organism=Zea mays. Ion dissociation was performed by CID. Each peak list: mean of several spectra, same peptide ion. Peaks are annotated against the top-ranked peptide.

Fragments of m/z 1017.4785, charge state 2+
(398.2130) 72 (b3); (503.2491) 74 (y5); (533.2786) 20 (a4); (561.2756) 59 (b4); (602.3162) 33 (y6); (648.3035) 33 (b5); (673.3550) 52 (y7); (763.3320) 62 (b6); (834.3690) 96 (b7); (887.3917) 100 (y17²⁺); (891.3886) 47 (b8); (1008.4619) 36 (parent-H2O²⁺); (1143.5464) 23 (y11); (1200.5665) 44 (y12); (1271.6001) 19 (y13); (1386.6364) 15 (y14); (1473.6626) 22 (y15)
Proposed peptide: LFHYSDAGPNC(+57.02)VAVGSSPR (very high, 99%)
PTMs: carbamidomethylation on C11; Molecular formula: C88H132N26O28S; Theoretical neutral mass: 2032.9425 Da; Share of listed intensity explained: 100%; Bond coverage: 10 of 18; Residues the ladder does not order: L1-F2, P9-V12, G15-R19